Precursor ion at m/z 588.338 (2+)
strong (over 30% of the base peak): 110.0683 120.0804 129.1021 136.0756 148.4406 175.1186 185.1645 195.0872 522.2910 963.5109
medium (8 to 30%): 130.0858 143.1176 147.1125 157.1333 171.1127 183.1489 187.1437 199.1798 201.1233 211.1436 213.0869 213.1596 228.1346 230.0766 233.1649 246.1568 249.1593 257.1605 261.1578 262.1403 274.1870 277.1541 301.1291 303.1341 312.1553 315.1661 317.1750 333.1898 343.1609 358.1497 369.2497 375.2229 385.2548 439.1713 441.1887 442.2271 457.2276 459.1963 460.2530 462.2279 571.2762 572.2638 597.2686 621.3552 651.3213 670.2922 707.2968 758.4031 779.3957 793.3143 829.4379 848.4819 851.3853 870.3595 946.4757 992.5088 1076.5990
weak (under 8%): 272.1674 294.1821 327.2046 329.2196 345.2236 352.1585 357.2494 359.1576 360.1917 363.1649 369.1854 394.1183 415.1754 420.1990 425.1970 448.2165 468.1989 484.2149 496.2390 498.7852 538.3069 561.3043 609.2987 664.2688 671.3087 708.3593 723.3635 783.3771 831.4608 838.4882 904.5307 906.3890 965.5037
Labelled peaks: imm. F at 120.0804, y1-H2O at 129.1021, y1-NH3 at 130.0858, y1 at 147.1125, a2 at 185.1645, b2 at 213.1596, y2 at 262.1403, int NIV at 327.2046, int LDN at 343.1609, y3 at 375.2229, b4-NH3 at 425.1970, b4 at 442.2271, y4 at 522.2910, y5 at 621.3552, y7-NH3 at 831.4608, y7 at 848.4819, y8-NH3 at 946.4757, y8 at 963.5109, y9 at 1076.5990
Ranking:
1) VLDNIVFLDK: 99%
Modifications: none | Calculated mass: 1174.6598 Da | Share of listed intensity explained: 32% | Measured neutral mass: 1174.661 Da

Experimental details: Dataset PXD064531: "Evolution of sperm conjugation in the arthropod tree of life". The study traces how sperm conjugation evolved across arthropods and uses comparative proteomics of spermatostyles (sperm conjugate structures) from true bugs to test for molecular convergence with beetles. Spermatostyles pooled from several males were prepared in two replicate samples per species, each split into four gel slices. Digestion was done with trypsin. The instrument was Orbitrap Fusion Lumos.